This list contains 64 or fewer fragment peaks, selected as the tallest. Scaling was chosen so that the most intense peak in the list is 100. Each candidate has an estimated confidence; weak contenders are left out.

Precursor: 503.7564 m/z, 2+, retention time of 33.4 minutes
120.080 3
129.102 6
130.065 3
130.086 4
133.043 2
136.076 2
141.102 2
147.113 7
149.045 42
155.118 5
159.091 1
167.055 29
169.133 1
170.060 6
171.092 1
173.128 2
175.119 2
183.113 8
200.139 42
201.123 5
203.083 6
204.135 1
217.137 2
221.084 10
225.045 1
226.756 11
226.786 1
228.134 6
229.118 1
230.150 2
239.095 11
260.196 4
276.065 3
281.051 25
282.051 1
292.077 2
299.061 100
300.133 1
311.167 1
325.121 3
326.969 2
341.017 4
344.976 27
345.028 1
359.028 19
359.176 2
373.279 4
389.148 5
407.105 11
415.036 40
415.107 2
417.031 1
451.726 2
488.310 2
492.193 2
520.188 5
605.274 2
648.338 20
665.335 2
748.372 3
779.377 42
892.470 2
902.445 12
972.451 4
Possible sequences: {"NLMC[+57.0215]DLLK": "firm, 99%"}
Modified residues: carbamidomethylation on C4; Molecular formula: C42H75N11O13S2; Theoretical neutral mass: 1005.4987 Da; Bonds covered: 7 of 7; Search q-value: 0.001; Precursor neutral mass: 1005.498 Da; Cleavage: one end was not made by the enzyme; Stretches of unproven order: none
Marked peaks:
129.102: y1-H2O
130.086: y1-NH3
133.043: immonium C(cam)
147.113: y1
200.139: a2
228.134: b2
260.196: y2
359.176: b3
373.279: y3
389.148: internal C[+57.0215]DL
407.105: internal MC[+57.0215]D
488.310: y4
520.188: internal LMC[+57.0215]D
648.338: y5
779.377: y6
892.470: y7

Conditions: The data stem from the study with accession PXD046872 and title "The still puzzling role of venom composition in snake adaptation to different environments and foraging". The sample: material: venom (pooled per species); extract: in-solution tryptic digest (FASP); setting: wild-caught, Amazon rainforest. Protease: trypsin. Instrument of acquisition: Orbitrap Exploris 480.